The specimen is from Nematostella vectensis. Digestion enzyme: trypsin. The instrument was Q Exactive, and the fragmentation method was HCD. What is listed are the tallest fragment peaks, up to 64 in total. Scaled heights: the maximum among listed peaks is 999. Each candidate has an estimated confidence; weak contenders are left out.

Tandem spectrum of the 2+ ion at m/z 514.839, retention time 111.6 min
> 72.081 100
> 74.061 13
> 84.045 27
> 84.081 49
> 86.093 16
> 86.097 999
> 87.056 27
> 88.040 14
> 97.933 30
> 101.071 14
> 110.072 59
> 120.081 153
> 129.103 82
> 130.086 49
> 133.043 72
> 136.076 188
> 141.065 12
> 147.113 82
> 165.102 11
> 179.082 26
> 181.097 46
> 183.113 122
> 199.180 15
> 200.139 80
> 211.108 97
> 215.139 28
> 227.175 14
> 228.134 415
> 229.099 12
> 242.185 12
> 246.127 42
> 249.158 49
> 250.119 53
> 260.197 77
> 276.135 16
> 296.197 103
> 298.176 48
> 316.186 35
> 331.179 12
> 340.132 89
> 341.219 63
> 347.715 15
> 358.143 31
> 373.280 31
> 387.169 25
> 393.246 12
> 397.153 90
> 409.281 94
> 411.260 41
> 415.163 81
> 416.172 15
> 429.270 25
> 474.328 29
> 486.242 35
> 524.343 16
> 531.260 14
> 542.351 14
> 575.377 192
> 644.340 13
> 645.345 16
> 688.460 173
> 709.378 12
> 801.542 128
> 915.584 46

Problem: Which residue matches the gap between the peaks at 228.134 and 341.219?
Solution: Taking the difference yields 113.085, in agreement with leucine or isoleucine (L/I), residue mass 113.084.

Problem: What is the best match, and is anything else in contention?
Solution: LNLLTTILK
Certainty: 0.99
Competing matches: none

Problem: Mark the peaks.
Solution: 147.113 y1 +K, 260.197 y2 +L, 373.280 y3 +I, 474.328 y4 +T, 575.377 y5 +T, 688.460 y6 +L, 801.542 y7 +L, 915.584 y8 +N, 228.134 b2 +LN, 341.219 b3 +L, 129.103 y1-H2O, 130.086 y1-NH3, 242.185 y2-H2O, 211.108 b2-NH3, 200.139 a2, 199.180 LL-CO internal, 215.139 LT internal, 227.175 LL internal, 298.176 LTT-H2O internal, 316.186 LTT internal, 429.270 LLTT internal, 74.061 immonium T, 84.081 immonium K-NH3, 86.097 immonium L/I, 87.056 immonium N